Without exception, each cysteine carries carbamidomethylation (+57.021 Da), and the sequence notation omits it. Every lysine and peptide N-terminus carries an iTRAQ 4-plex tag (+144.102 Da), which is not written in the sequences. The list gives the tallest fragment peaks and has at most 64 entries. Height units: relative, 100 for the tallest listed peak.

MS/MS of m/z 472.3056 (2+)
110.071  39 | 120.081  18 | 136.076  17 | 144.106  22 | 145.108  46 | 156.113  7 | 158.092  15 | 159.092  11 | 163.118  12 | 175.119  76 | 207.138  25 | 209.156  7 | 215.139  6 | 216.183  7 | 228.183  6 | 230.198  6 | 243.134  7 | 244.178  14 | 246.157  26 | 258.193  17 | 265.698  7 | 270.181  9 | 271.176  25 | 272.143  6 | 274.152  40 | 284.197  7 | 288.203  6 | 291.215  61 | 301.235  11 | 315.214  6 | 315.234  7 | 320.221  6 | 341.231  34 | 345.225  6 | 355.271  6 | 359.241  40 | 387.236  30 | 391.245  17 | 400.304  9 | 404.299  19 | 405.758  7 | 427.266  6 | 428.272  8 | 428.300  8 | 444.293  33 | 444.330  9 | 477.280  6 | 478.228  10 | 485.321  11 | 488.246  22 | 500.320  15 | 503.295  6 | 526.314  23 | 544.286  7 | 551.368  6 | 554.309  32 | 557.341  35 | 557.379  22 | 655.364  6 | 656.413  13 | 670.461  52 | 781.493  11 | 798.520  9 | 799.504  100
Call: ELLLVGR
Confidence in the match: low, 55%
Alternatives: EILAVVR [very low, 30%]
Measured neutral mass: 942.597 Da
Peaks accounted for (first sequence): tag ion 145.108; y1-NH3 158.092; y1 175.119; a1 246.157; LVG internal 270.181; b1 274.152; a2 359.241; b2 387.236; y4-NH3 427.266; y4 444.293; b3 500.320; y5 557.379; y6 670.461

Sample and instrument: Taxonomy: Mus musculus. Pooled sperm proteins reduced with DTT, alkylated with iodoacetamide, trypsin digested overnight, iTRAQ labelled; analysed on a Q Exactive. Proteins were digested with trypsin. Acquisition was done on Q Exactive.